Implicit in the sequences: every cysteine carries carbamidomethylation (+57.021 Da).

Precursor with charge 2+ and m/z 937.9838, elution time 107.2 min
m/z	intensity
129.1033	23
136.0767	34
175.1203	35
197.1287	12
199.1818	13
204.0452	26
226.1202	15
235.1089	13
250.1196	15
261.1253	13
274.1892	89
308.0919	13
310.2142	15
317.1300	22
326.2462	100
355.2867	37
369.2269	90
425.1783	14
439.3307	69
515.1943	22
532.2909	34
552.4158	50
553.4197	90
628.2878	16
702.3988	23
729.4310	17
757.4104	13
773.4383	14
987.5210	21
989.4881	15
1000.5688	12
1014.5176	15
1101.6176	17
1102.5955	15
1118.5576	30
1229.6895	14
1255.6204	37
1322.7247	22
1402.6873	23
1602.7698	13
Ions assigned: y1+ +R 175.1203, y2+ +V 274.1892, y7+ 729.4310, y9+ +EE 987.5210, y10+ +M 1118.5576, y11+ +H 1255.6204, y12+ +F 1402.6873, b2+ +YP 261.1253, b6+ 757.4104, PVL internal 310.2142, imm Y 136.0767
Peptide candidates: {"YPVLFHMEEGIIGDVR": "99%"}
Modifications: none | Monoisotopic mass: 1873.9397 Da | Error: +7.1 ppm | Explained intensity: 28% | Bonds covered: 8 of 15 | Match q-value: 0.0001 | Source protein: Vitellogenin domain-containing protein (IscW_ISCW004526, B7PH02) | Taxon: Ixodes scapularis | Measured neutral mass: 1873.953 Da | Order not shown by the fragments: Y1-P2, V3-L4, G10-D14

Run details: Species listed for the study: Ixodes scapularis and Oryctolagus cuniculus. Sample conditions: extract: urea protein extract, trypsin digest. The sample was digested using trypsin. Tandem mass spectra were obtained on Q Exactive HF.